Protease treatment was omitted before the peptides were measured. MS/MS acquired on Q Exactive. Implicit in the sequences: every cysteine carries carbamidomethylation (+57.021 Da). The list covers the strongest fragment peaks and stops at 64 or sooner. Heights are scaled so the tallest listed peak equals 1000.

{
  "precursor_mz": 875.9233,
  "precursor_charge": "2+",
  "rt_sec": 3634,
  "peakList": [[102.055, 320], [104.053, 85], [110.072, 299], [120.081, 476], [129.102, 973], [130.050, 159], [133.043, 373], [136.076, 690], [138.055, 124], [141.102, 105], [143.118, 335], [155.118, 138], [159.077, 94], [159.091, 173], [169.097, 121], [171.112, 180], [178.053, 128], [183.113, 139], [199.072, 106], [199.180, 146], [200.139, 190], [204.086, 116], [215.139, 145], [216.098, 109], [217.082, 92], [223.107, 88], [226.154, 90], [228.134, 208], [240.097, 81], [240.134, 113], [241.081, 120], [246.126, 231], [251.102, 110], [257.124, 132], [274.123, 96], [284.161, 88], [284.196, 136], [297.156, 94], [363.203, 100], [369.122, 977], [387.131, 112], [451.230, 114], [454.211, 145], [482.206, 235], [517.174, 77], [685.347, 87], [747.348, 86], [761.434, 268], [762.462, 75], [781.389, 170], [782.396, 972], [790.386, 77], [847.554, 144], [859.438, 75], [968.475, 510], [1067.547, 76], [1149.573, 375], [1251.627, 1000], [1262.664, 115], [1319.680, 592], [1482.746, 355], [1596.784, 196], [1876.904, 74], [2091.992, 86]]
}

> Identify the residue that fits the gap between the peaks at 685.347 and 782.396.
They sit 97.049 apart, and that matches proline (P) (residue mass 97.053).

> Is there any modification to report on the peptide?
No reportable modification.

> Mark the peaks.
| m/z | ion |
|---|---|
| 215.139 | y2 +PV |
| 685.347 | y6 |
| 782.396 | y7 +P |
| 968.475 | y8 +W |
| 1067.547 | y9 +V |
| 1251.627 | y11 +PS |
| 387.131 | b3 +EPC |
| 369.122 | b3-H2O |
| 482.206 | b4-H2O |
| 102.055 | a1 |
| 284.161 | PSV internal |
| 133.043 | immonium C(cam) |
| 159.091 | immonium W |

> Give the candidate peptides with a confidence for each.
EPCLPSVWPGPCRPV, probability 0.99

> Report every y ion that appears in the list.
y2, y6, y7, y8, y9 and y11.

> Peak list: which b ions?
b3.